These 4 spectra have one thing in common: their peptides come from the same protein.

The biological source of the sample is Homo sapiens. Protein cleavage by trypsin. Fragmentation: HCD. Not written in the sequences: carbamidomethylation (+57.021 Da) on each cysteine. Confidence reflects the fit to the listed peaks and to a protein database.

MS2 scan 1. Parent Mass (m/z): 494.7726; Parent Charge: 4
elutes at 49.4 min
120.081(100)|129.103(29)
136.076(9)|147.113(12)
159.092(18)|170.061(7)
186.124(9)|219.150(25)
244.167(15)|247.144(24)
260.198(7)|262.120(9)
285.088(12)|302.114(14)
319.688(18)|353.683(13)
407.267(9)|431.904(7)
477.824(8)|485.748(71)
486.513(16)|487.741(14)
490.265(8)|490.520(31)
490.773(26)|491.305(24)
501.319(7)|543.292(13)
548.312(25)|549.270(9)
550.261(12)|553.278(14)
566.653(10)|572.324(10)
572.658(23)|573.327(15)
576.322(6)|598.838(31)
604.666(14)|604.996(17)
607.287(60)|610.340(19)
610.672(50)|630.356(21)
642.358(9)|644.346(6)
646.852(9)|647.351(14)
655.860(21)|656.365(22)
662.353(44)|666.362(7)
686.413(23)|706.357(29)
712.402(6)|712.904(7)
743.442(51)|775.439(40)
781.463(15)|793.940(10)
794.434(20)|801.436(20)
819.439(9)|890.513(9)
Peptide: FNKYINTDAKFQVFLK
Reliability: 99%
Could also be: none
Annotation: 147.11 y1+, 260.20 y2+, 407.27 y3+, 781.46 y6+, 548.31 y9++, 598.84 y10++, 655.86 y11++, 712.40 y12++, 793.94 y13++, 572.32 y14+++, 610.34 y15+++, 262.12 b2+, 553.28 b4+, 666.36 b5+, 129.10 y1-H2O+, 646.85 y11-H2O++, 647.35 y11-NH3++, 490.27 parent-H2O++++, 490.52 parent-NH3++++, 120.08 imm(F), 136.08 imm(Y), 490.77 parent-NH3++++ 13C, 656.37 y11++ 13C, 712.90 y12++ 13C

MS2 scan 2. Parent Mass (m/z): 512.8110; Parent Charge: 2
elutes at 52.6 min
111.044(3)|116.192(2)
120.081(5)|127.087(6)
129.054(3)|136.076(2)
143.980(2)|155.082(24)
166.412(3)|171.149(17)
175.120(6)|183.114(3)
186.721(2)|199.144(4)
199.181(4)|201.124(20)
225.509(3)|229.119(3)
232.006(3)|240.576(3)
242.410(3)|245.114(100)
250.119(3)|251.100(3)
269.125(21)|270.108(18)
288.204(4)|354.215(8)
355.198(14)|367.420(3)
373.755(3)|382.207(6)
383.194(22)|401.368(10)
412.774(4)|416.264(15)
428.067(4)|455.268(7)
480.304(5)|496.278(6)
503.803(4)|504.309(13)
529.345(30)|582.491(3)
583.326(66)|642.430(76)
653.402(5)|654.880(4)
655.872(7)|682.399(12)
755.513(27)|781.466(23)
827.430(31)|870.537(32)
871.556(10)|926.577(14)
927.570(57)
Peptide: PGN(+0.98)ILLQLR
Reliability: 99%
Could also be: none
Annotation: 175.12 y1+, 288.20 y2+, 416.26 y3+, 529.35 y4+, 642.43 y5+, 755.51 y6+, 870.54 y7+, 927.57 y8+, 155.08 b2+, 270.11 b3+, 383.19 b4+, 496.28 b5+, 127.09 a2+, 355.20 a4+, 503.80 parent-H2O++, 201.12 int. N(+0.98)I-CO, 229.12 int. N(+0.98)I

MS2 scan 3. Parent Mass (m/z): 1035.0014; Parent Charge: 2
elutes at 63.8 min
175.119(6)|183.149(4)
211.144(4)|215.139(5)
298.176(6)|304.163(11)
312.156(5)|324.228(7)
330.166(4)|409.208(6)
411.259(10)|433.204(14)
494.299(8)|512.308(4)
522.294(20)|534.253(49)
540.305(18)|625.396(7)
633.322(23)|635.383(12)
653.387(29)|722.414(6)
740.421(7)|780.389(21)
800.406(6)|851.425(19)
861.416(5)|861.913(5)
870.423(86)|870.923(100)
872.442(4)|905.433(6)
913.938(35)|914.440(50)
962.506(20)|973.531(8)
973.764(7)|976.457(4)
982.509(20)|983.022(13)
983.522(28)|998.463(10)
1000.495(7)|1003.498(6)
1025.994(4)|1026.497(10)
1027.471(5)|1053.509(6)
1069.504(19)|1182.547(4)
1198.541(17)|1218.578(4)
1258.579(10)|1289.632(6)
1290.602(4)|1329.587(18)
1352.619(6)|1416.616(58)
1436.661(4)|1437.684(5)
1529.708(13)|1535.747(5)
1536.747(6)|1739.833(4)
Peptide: EISPLLSMEAM(+15.99)AFVTEER
Reliability: 99%
Could also be: none
Annotation: 175.12 y1+, 304.16 y2+, 433.20 y3+, 534.25 y4+, 633.32 y5+, 780.39 y6+, 851.43 y7+, 998.46 y8+, 1069.50 y9+, 1198.54 y10+, 1329.59 y11+, 1416.62 y12+, 1529.71 y13+, 1739.83 y15+, 870.42 y15++, 913.94 y16++, 330.17 b3+, 540.31 b5+, 653.39 b6+, 740.42 b7+, 1000.50 b9+, 1218.58 b11+, 1535.75 b14+, 1352.62 y12-CH4SO+, 861.42 y15-H2O++, 861.91 y15-NH3++, 905.43 y16-NH3++, 312.16 b3-H2O+, 409.21 b4-H2O+, 522.29 b5-H2O+, 635.38 b6-H2O+, 722.41 b7-H2O+, 215.14 a2+, 512.31 a5+, 625.40 a6+, 1025.99 parent-H2O++, 1026.50 parent-NH3++, 183.15 int. PL-CO, 211.14 int. PL, 298.18 int. ISP, 324.23 int. PLL, 411.26 int. ISPL, 870.92 y15++ 13C, 914.44 y16++ 13C, 1536.75 b14+ 13C

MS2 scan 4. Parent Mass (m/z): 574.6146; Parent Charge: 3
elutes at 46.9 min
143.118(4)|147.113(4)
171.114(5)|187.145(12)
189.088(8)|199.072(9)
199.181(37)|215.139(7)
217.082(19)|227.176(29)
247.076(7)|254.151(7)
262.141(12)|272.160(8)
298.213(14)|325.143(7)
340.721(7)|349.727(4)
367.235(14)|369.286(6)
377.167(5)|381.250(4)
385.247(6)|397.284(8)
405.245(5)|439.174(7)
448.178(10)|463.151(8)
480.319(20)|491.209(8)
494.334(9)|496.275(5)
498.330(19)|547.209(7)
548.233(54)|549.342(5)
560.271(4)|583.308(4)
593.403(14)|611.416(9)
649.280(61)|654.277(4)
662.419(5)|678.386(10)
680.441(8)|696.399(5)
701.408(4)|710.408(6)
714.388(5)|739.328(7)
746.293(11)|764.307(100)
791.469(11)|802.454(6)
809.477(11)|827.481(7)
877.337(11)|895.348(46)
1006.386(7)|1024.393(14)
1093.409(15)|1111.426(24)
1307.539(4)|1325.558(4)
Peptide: ILAVTISEMDTGNDDK
Reliability: 99%
Could also be: none
Annotation: 147.11 y1+, 262.14 y2+, 377.17 y3+, 189.09 y3++, 491.21 y4+, 548.23 y5+, 649.28 y6+, 325.14 y6++, 764.31 y7+, 895.35 y8+, 448.18 y8++, 1024.39 y9+, 1111.43 y10+, 1325.56 y12+, 227.18 b2+, 298.21 b3+, 397.28 b4+, 498.33 b5+, 611.42 b6+, 746.29 y7-H2O+, 877.34 y8-H2O+, 439.17 y8-H2O++, 1006.39 y9-H2O+, 1093.41 y10-H2O+, 547.21 y10-H2O++, 1307.54 y12-H2O+, 654.28 y12-H2O++, 739.33 y14-H2O++, 480.32 b5-H2O+, 593.40 b6-H2O+, 680.44 b7-H2O+, 809.48 b8-H2O+, 199.18 a2+, 369.29 a4+, 143.12 int. AV-CO, 171.11 int. AV, 187.15 int. TI-CO, 199.07 int. SE-H2O, 215.14 int. TI, 217.08 int. SE, 247.08 int. MD, 254.15 int. AVT-H2O, 272.16 int. AVT, 385.25 int. LAVT, 463.15 int. SEMD

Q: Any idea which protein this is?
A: Short transient receptor potential channel 4-associated protein (TRPC4AP, Q8TEL6).

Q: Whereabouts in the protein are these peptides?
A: PGNILLQLR (34-42), EISPLLSMEAMAFVTEER (100-117), ILAVTISEMDTGNDDK (248-263), FNKYINTDAKFQVFLK (600-615).

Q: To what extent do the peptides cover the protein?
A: Residues covered: 59; residues in the protein: 797; coverage: 7%.